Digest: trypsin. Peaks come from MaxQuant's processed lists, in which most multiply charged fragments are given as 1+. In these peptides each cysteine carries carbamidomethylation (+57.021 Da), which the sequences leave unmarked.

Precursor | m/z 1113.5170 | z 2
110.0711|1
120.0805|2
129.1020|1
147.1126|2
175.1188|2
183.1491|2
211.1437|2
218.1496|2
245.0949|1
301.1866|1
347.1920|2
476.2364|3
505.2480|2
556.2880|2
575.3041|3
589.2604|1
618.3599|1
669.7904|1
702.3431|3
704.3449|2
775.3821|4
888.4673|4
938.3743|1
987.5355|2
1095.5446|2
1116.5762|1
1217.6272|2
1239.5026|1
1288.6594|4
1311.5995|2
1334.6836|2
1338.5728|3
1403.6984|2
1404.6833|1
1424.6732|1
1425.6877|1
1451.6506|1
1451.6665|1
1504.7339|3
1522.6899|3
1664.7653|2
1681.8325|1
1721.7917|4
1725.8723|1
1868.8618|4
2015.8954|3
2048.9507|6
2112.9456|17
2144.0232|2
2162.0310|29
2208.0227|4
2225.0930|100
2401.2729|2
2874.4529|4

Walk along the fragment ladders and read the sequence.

At charge 2+, a precursor m/z of 1113.5170 gives a neutral mass of 2225.019 Da.

Reading from the C-terminal end, the y series starts at water plus a proton (19.018):
y1 147.1126: +128.0948 = K
y2 218.1496: +71.0370 = A
y3 347.1920: +129.0424 = E
y4 476.2364: +129.0444 = E
y5 575.3041: +99.0677 = V
y6 704.3449: +129.0408 = E
y7 775.3821: +71.0372 = A
y8 888.4673: +113.0852 = L/I
y9 987.5355: +99.0682 = V
y10 1116.5762: +129.0407 = possibly E
y11 1217.6272: +101.0510 = T
y12 1288.6594: +71.0322 = A
y13 1403.6984: +115.0390 = D
y14 1504.7339: +101.0355 = T
y15 1664.7653: +160.0314 = C(+57.02)
y16 1721.7917: +57.0264 = G
y17 1868.8618: +147.0701 = F
y18 2015.8954: +147.0336 = M(+15.99)
y19 2112.9456: +97.0502 = P
The whole peptide (MH+) lies 113.08 above the last y ion, matching L/I

For the b series, read from the N-terminus and start from a proton (1.007):
b2 211.1437: +210.1364 = a mass that would fit L/I + P
b4 505.2480: +294.1043 = a mass that would fit F + M(+15.99), or M + Y
b(n) 938.3743: +433.1263 = a gap, not read here
b(n) 1239.5026: +301.1283 = a gap, not read here
b(n) 1338.5728: +99.0702 = V
b(n) 1451.6506: +113.0778 = L/I
b(n) 1522.6899: +71.0393 = A

Together the steps give LPM(ox)FGCTDAT<129.0407>VLAEVEEAK, with each open stretch written as its mass. L = Leu or Ile.

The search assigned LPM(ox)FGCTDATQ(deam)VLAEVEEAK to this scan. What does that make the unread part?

Q(deam) accounts for the 129.0407 gap (calc. 129.043).
Whole peptide: calculated 2225.023 Da, measured 2225.019.

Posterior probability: 99%
Peak annotations: imm. F = 120.0805, y1-H2O = 129.1020, y1 = 147.1126, a2 = 183.1491, b2 = 211.1437, y2 = 218.1496, y3 = 347.1920, y4 = 476.2364, b4 = 505.2480, y5 = 575.3041, y13²⁺ = 702.3431, y6 = 704.3449, y7 = 775.3821, y8 = 888.4673, b8 = 938.3743, y9 = 987.5355, y10 = 1116.5762, y11 = 1217.6272, b11 = 1239.5026, y12 = 1288.6594, b12 = 1338.5728, y13 = 1403.6984, b13 = 1451.6506, y14 = 1504.7339, b14 = 1522.6899, y15 = 1664.7653, y16 = 1721.7917, y17 = 1868.8618, y18 = 2015.8954, y19-CH4SO = 2048.9507, y19 = 2112.9456